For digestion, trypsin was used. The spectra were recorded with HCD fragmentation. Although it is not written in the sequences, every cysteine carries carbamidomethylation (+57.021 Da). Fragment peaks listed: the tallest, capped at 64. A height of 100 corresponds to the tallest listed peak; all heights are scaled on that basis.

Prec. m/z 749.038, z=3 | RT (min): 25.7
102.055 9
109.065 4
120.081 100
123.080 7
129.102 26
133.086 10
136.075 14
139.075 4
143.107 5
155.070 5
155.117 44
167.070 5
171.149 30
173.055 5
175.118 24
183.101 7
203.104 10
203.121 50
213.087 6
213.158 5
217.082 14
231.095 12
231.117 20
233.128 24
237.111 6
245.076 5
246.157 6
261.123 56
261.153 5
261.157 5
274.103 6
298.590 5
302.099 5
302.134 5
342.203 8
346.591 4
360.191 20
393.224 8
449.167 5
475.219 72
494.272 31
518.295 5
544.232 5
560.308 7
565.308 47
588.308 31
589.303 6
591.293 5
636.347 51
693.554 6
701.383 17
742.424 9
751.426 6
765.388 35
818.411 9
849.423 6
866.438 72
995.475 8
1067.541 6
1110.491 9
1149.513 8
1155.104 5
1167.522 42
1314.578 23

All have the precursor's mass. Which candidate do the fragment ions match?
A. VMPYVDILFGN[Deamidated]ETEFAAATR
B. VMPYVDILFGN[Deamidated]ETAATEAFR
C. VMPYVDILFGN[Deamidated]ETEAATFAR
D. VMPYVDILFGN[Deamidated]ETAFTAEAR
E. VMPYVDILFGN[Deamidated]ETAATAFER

It's C: VMPYVDILFGN[Deamidated]ETEAATFAR.

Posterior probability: 0.99
Interpreted peaks: 102.055 = immonium E, 120.081 = immonium F, 136.075 = immonium Y, 173.055 = internal GN[Deamidated], 175.118 = y1, 203.104 = internal ET-CO, 203.121 = a2, 213.087 = internal ET-H2O, 217.082 = internal N[Deamidated]E-CO, 231.095 = internal ET, 231.117 = b2, 233.128 = internal PY-CO, 245.076 = internal N[Deamidated]E, 246.157 = y2, 261.123 = internal PY, 261.157 = internal LF, 302.099 = internal GN[Deamidated]E, 302.134 = internal TEA, 342.203 = internal DIL, 360.191 = internal PYV, 393.224 = y3, 449.167 = internal FGN[Deamidated]E, 475.219 = internal PYVD, 494.272 = y4, 565.308 = y5, 636.347 = y6, 701.383 = internal PYVDIL, 765.388 = y7, 818.411 = b7, 866.438 = y8, 995.475 = y9, 1110.491 = y10, 1149.513 = y11-H2O, 1167.522 = y11, 1314.578 = y12